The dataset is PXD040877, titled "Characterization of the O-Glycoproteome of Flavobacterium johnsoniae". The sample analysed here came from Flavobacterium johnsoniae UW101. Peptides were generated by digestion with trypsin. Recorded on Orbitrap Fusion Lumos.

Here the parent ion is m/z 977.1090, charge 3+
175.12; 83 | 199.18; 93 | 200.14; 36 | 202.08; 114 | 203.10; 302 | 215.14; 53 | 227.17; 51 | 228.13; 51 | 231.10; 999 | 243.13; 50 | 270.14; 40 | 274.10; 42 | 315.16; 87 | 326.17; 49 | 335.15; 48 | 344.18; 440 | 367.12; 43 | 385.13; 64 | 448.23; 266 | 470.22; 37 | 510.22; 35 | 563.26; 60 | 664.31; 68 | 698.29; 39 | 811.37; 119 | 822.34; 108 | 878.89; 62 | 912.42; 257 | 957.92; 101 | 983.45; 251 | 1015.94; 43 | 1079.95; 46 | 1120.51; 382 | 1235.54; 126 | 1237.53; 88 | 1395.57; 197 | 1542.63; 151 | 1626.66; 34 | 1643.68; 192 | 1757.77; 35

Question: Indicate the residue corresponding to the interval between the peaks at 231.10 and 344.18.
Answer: The peaks are 113.08 apart, matching leucine or isoleucine (L/I) with residue mass 113.08.

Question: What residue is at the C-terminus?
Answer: Arginine [R].

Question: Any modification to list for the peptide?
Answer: Yes, the peptide bears carbamidomethylation on C15 and carbamidomethylation on C24.

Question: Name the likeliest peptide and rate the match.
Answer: TELISNLEDGTITFC(cam)DHATFTDLC(cam)R, 0.99

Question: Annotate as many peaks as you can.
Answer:
b2+	231.10
b3+	344.18
y9+	1120.51
a2+	203.10
y3+	448.23
y7+	912.42
y8+	983.45
y11+	1395.57
y13+	1643.68
y12+	1542.63
y10+	1235.54
y6+	811.37
int SN	202.08
y13++	822.34
y16++	957.92
int LI-CO	199.18
int ISN	315.16
y1+	175.12
y5+	664.31
y14++	878.89
y4+	563.26
int TI	215.14
int NL	228.13
int LI	227.17
int EL	243.13
b3-H2O+	326.17
y2+	335.15
y18++	1079.95
int DGT	274.10
y11++	698.29
int NL-CO	200.14
y13-NH3+	1626.66

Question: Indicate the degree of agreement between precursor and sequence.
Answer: m/z (calc) = 977.1163; error = -7.4 ppm.

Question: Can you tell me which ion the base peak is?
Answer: For m/z 231.10, the assignment is b2+: the first 2 residues (TE), charge 1+.

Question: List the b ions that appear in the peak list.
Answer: b2 and b3.

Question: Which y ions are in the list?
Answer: y1, y2, y3, y4, y5, y6, y7, y8, y9, y10, y11, y12, y13, y14, y16 and y18.